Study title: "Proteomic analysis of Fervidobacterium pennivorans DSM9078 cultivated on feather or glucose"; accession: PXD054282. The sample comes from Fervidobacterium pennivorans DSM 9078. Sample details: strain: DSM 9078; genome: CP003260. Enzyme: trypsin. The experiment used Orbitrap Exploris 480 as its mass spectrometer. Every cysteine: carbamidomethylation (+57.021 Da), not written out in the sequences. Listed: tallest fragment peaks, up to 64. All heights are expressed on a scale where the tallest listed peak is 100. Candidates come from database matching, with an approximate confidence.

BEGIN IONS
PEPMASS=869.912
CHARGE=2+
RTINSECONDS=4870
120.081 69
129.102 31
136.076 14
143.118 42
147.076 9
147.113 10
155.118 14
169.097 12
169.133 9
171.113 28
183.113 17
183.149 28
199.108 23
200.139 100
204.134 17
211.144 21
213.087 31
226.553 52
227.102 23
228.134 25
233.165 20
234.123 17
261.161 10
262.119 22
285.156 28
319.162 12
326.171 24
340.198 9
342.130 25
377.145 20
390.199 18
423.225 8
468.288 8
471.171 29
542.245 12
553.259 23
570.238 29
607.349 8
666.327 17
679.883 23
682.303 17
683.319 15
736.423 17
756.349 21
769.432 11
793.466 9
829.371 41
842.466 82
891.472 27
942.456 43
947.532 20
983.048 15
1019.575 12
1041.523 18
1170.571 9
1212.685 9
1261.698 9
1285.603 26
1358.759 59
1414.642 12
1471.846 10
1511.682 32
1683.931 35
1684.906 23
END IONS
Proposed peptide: NLPEDEVIFEYAN[Deamidated]GK
Confidence: confident, 99%
Close rivals: none
Theoretical neutral mass: 1737.8097 Da
Intensity explained: 41%
Source protein: Beta sliding clamp (Ferpe_1608, H9UDS4)
Protein positions: 82-96
Organism: Fervidobacterium pennivorans
Precursor neutral mass: 1737.809 Da
Residues whose order the peaks leave open: N1-L2
Explained peaks: 147.11 (y1 +K); 204.13 (y2 +G); 319.16 (y3 +N[Deamidated]); 390.20 (y4 +A); 553.26 (y5 +Y); 682.30 (y6 +E); 829.37 (y7 +F); 942.46 (y8 +I); 1041.52 (y9 +V); 1170.57 (y10 +E); 1285.60 (y11 +D); 1414.64 (y12 +E); 1511.68 (y13 +P); 756.35 (y13++); 228.13 (b2 +NL); 129.10 (y1-H2O); 200.14 (a2); 342.13 (internal PED); 471.17 (internal PEDE); 570.24 (internal PEDEV); 120.08 (F immonium); 136.08 (Y immonium)